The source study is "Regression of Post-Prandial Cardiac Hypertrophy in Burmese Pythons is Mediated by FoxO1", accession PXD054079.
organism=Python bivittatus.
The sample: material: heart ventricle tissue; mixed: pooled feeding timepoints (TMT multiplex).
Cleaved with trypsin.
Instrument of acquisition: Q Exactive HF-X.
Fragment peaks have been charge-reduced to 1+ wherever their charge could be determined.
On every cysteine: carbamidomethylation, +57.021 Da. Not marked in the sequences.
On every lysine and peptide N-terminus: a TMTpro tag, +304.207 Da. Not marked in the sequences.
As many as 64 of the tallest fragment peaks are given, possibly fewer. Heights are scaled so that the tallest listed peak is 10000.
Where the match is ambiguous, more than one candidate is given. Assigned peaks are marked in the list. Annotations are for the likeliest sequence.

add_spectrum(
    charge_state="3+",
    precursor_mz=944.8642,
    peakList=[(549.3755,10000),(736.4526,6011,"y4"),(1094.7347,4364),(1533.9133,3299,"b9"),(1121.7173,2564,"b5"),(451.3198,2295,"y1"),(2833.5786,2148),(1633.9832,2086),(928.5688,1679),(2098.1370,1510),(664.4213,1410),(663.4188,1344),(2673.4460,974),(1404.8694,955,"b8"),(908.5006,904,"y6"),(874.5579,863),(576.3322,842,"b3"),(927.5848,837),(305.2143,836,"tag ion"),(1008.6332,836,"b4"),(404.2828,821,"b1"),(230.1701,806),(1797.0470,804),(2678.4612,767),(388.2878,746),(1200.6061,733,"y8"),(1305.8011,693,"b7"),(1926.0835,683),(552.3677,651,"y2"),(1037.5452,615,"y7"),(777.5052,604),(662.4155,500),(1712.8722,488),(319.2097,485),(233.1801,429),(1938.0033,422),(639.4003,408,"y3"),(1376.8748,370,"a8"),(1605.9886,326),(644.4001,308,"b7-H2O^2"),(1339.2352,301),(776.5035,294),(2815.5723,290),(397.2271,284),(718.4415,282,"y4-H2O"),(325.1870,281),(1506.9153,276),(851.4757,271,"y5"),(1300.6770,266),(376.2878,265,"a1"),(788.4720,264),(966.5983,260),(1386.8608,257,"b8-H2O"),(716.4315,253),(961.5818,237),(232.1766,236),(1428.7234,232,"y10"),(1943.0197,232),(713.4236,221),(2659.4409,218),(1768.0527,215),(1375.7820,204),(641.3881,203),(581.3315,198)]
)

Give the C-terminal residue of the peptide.
K = lysine.

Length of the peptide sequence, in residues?
Peptide length = 18 residues.

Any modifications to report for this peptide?
Modifications to report: none.

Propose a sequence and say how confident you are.
VGDKLPSVEVYEGDPSTK, 99%

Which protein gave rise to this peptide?
Peroxiredoxin-5 (PRDX5, A0A9F2R2Y3), residues 6 to 23.

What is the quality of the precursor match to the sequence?
Theory gives m/z 944.8652; the error is then -1.1 ppm.